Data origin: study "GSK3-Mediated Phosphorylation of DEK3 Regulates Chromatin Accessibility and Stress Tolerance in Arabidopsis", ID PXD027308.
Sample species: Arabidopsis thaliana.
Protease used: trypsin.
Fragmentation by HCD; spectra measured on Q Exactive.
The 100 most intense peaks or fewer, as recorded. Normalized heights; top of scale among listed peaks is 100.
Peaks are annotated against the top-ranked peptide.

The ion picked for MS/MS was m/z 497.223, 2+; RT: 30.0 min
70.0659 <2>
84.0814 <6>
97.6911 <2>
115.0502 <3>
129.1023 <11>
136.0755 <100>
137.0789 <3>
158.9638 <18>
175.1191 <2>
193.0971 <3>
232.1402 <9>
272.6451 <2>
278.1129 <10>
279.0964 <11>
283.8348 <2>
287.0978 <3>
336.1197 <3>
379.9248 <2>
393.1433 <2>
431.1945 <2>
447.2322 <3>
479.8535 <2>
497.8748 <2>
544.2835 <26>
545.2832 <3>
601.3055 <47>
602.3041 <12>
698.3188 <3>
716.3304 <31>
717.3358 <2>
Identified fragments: {"175.1191": "y1+", "232.1402": "y2+", "447.2322": "y4+", "544.2835": "y5+", "272.6451": "y5++", "601.3055": "y6+", "716.3304": "y7+", "115.0502": "b2+", "278.1129": "b3+", "393.1433": "b4+", "698.3188": "y7-H2O+", "431.1945": "y8-H2O++", "279.0964": "internal YD", "336.1197": "internal GYD", "70.0659": "imm(P)", "136.0755": "imm(Y)", "137.0789": "imm(Y) 13C", "545.2832": "y5+ 13C", "602.3041": "y6+ 13C", "717.3358": "y7+ 13C"}
Best candidate: GGYDGPSQGR
Assignment confidence: 99%
Other possibilities: none close
Modifications: none; Elemental formula: C40H60N14O16; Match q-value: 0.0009